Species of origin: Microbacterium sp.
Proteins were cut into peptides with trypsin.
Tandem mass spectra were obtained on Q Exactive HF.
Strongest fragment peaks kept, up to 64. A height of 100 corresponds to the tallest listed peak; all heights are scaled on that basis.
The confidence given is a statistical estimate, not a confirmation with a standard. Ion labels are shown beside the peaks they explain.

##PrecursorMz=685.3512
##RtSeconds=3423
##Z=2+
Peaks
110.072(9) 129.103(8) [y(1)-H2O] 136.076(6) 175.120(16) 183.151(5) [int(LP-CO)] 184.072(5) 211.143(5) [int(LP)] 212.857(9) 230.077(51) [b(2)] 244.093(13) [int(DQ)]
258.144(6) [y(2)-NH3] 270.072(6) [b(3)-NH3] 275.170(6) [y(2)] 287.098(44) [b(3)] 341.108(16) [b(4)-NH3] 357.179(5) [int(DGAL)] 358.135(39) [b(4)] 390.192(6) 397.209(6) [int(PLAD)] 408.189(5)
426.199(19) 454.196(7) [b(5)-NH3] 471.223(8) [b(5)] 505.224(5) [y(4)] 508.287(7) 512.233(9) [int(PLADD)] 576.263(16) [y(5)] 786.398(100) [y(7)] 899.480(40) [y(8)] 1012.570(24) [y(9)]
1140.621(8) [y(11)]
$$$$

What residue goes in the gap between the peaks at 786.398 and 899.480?
Delta = 113.082; match: leucine or isoleucine (L/I) (residue mass 113.084).

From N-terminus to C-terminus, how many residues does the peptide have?
Length: 13 residues.

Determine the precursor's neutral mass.
Neutral mass: 1368.688 Da; formula: (m/z − 1.00728) × 2.

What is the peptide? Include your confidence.
1. NDGALLPLADDQK [secure]

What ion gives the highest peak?
m/z 786.398 corresponds to y(7), i.e. the last 7 residues (PLADDQK), charge 1+.